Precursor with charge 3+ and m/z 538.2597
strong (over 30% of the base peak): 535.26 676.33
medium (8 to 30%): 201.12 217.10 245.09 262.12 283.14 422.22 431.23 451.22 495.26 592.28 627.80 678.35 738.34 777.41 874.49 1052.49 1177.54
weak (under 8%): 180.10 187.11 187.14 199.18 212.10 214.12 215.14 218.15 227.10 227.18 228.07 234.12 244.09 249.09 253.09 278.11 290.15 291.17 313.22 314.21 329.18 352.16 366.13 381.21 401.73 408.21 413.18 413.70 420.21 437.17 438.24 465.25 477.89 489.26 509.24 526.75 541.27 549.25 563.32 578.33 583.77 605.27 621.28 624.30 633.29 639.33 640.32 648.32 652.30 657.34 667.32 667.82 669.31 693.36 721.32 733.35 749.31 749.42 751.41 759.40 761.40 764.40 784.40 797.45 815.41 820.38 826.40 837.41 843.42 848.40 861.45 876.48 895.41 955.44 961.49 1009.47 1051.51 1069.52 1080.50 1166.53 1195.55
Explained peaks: 290.15: y2, 657.34: y5, 329.18: y5(2+), 843.42: y6, 422.22: y6(2+), 1069.52: y8, 535.26: y8(2+), 592.28: y9(2+), 627.80: y10(2+), 676.33: y11(2+), 451.22: y11(3+), 733.35: y12(2+), 262.12: b2, 639.33: y5-H2O, 640.32: y5-NH3, 826.40: y6-NH3, 413.70: y6-NH3(2+), 955.44: y7-NH3, 1051.51: y8-H2O, 1052.49: y8-NH3, 526.75: y8-NH3(2+), 1166.53: y9-NH3, 583.77: y9-NH3(2+), 667.32: y11-H2O(2+), 667.82: y11-NH3(2+), 245.09: b2-NH3, 413.18: b4-NH3, 234.12: a2, 212.10: internal-NP, 227.10: internal-PE, 283.14: internal-NPA, 509.24: internal-PANPE
First choice: FNPANPEWPNRDR
Estimated confidence: 99%
Modifications: none
Species: Chlorobaculum tepidum
Precursor neutral mass: 1611.757 Da
Probably co-isolated: KLASYDVVNEGGYAK (3+), giving 218.15: y2, 313.22: b3, 381.21: y3, 438.24: y4, 495.26: y5, 563.32: b5, 624.30: y6, 678.35: b6, 738.34: y7, 777.41: b7, 837.41: y8, 876.48: b8

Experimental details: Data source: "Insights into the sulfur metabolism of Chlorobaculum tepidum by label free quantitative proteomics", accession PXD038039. The specimen is from Chlorobaculum tepidum TLS. Sample conditions: material: whole cell lysate; time: 40 hours post incubation. The proteins had been digested by trypsin. Fragmentation used: HCD.